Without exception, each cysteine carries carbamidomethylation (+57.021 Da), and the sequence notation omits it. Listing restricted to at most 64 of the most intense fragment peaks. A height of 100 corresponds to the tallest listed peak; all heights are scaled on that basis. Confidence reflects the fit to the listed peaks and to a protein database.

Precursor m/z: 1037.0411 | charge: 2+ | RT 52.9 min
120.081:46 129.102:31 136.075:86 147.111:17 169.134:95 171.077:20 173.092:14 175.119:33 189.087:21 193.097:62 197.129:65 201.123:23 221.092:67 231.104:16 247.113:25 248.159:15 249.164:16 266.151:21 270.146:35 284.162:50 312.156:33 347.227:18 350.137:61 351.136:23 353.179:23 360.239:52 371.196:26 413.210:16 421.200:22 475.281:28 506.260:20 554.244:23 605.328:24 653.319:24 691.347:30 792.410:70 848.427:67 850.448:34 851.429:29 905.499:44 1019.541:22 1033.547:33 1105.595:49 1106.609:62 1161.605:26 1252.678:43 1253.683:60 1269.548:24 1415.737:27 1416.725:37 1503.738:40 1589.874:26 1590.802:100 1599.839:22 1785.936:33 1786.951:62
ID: TSVPVSSYFSLLTSEQVTK
ID confidence: very strong
Mods: none | Calculated monoisotopic mass: 2072.0678 Da | Share of listed intensity explained: 37% | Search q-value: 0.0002 | Protein: Acyl-CoA dehydrogenase family member 10 (Acad10, Q8K370) | Location: 115-133 | Taxon: Mus musculus | Residues the ladder does not order: T1-S2, P4-S7, S10-L11, T13-E15
Assigned peaks: 147.11 y1 | 248.16 y2 | 347.23 y3 | 475.28 y4 | 792.41 y7 | 905.50 y8 | 1105.60 y10 | 1252.68 y11 | 1415.74 y12 | 1785.94 y16 | 189.09 b2 | 129.10 y1-18 | 171.08 b2-18 | 270.15 b3-18 | 266.15 internal-SVP-18 | 284.16 internal-SVP | 120.08 Imm-F | 136.08 Imm-Y | 1253.68 y11 13C | 1786.95 y16 13C

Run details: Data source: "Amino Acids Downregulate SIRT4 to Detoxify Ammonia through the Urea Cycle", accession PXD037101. Taxon: Mus musculus. Recorded for this sample: material: liver; extract: carbamyl-lysine peptide immunoenrichment. enzyme=trypsin. Acquisition: HCD on Orbitrap Fusion Lumos.